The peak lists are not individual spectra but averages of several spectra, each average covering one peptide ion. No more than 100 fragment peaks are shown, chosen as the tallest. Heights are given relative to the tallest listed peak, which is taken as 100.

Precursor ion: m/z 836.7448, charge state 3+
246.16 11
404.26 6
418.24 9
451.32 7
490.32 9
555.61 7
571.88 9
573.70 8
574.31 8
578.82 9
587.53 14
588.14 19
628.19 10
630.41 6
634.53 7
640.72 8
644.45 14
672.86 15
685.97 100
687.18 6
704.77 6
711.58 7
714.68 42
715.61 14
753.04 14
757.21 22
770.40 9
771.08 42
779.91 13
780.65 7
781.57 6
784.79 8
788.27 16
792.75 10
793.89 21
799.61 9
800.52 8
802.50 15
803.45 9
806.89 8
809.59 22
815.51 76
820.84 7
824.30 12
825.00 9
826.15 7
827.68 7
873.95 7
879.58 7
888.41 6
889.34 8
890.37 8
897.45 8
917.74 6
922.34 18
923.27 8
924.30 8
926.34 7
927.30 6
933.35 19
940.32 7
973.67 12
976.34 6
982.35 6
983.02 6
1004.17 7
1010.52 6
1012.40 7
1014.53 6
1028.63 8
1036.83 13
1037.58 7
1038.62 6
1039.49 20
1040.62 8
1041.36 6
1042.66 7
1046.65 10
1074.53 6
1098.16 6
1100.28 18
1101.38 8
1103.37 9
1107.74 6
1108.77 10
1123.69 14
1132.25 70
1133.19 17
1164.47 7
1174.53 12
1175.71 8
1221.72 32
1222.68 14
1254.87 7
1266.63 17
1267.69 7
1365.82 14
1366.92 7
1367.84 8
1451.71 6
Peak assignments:
- y2 +AR, 246.16
- y8, 802.50
- y9 +M, 933.35
- y11 +C(cam)A, 1164.47
- y12 +G, 1221.72
- y15^2 +DHI, 793.89
- b1 +(itraq8)-I, 418.24
- b5, 922.34
- b7 +DH, 1174.53
- b7^2, 588.14
- b8^2 +I, 644.45
- b9^2 +G, 672.86
- b10^2 +C(cam), 753.04
- b11^2 +A, 788.27
- b13^2 +MS, 897.45
- b16^2 +GLI, 1039.49
- b17^2 +A, 1074.53
- b18^2 +D, 1132.25
- b15-H2O^2, 973.67
- y8 M+1, 803.45
- b5 M+1, 923.27
- b7 M+1, 1175.71
- y12 M+1, 1222.68
Hits:
1. (itraq8)-IM(ox)EIDDHIGC(cam)AMSGLIADAR: 0.99
PTMs: an iTRAQ 8-plex tag on the N-terminus, oxidation on M2 and carbamidomethylation on C10 | Calculated monoisotopic mass: 2507.2125 Da

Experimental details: The analysed material came from Arabidopsis thaliana. These are CID spectra. Low-resolution MS/MS; allow 0.5 m/z on fragment masses.